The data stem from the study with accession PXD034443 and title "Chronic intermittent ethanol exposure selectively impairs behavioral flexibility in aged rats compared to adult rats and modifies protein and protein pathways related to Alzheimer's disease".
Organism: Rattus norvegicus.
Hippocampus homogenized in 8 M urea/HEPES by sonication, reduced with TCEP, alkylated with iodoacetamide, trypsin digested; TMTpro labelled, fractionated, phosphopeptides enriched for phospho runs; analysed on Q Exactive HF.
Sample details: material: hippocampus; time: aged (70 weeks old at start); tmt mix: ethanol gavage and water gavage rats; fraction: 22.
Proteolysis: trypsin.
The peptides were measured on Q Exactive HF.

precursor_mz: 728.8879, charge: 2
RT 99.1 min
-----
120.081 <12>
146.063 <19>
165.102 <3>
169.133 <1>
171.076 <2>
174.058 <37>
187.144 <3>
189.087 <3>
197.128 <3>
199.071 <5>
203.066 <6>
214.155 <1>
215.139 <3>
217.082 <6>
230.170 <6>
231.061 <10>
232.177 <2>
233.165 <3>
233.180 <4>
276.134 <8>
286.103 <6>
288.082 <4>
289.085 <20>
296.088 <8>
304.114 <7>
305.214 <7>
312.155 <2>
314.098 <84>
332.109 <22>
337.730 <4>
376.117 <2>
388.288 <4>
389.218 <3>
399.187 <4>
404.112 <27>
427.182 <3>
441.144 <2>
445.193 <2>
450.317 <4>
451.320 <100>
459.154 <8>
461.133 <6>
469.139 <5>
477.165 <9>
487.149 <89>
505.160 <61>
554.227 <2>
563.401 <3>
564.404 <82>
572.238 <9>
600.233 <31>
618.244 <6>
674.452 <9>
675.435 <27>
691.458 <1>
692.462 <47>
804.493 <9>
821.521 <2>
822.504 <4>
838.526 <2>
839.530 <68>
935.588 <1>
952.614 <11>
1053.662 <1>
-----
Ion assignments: immonium F at 120.081, a1 at 146.063, b1 at 174.058, internal TL-CO at 187.144, internal DT-CO at 189.087, internal TL-H2O at 197.128, internal DT-H2O at 199.071, internal DD-CO at 203.066, internal TL at 215.139, internal DT at 217.082, internal DD at 231.061, internal FQ at 276.134, b2 at 289.085, whole tag at 305.214, internal DDT-H2O at 314.098, internal DDT at 332.109, a3 at 376.117, internal LFQ at 389.218, b3 at 404.112, internal DDTL at 445.193, y1 at 451.320, a4 at 477.165, b4-H2O at 487.149, b4 at 505.160, y2 at 564.404, b5-H2O at 600.233, b5 at 618.244, y3-H2O at 674.452, y3-NH3 at 675.435, y3 at 692.462, y4-H2O at 821.521, y4-NH3 at 822.504, y4 at 839.530, y5-NH3 at 935.588, y5 at 952.614, y6 at 1053.662
Candidate peptides:
- (+42.01)-MDDTLFQLK(+304.21), probability 0.99
Theoretical neutral mass: 1455.7604 Da
Mass error: +0.6 ppm
Bonds covered: 8 of 8
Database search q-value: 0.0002
Stretches of unproven order: none